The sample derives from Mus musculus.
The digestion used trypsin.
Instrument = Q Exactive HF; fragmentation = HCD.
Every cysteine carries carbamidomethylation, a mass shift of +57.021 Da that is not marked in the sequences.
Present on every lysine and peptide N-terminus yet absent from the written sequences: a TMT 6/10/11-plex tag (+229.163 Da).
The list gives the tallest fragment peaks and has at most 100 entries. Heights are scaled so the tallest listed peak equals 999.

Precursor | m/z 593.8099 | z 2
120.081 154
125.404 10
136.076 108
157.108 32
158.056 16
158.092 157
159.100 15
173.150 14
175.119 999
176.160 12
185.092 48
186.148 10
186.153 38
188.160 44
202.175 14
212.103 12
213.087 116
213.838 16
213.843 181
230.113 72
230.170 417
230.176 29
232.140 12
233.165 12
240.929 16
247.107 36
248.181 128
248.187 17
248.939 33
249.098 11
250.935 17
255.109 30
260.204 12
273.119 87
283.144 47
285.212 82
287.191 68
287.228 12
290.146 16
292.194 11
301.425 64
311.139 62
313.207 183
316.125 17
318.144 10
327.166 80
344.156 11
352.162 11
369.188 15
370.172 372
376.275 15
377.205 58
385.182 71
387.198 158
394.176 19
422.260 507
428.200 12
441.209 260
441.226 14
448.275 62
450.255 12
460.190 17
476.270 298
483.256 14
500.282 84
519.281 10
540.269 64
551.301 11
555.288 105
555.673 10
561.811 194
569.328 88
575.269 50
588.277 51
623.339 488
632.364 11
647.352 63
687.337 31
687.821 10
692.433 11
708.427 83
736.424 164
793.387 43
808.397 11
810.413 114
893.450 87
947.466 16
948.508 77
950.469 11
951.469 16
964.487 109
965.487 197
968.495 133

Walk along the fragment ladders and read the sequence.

The precursor, m/z 593.8099 with charge state 2+, has neutral mass 1185.605 Da.

From the C-terminus, the y series, with water plus one proton (19.018) as its origin:
y1 175.119: +156.101 = R
y2 290.146: +115.027 = D
y3 387.198: +97.052 = P
y4 500.282: +113.084 = L/I
y5 647.352: +147.070 = F
y6 810.413: +163.061 = Y
Subtract the last y ion from the whole peptide (MH+): 376.20 = M(+15.99) with the terminal +229.16

For the b series, read from the N-terminus and start from a proton (1.007):
b1 377.205: +376.198 = M(+15.99) with the terminal +229.16
b2 540.269: +163.064 = Y
b3 687.337: +147.068 = F

Record: peptide M(ox)YFLPDR, matched; mass 1185.606 Da, calculated. Note that the steps do not separate L from I.

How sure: 99%
Fragment matches: 120.081 [immonium F], 136.076 [immonium Y], 157.108 [y(1)-18], 158.092 [y(1)-17], 175.119 [y(1)], 230.170 [whole tag], 273.119 [y(2)-17], 290.146 [y(2)], 369.188 [y(3)-18], 370.172 [y(3)-17], 377.205 [b(1)], 387.198 [y(3)], 476.270 [b(2)-64], 483.256 [y(4)-17], 500.282 [y(4)], 540.269 [b(2)], 561.811 [precursor-64^2], 623.339 [b(3)-64], 647.352 [y(5)], 687.337 [b(3)], 736.424 [b(4)-64], 793.387 [y(6)-17], 810.413 [y(6)], 948.508 [b(6)-64]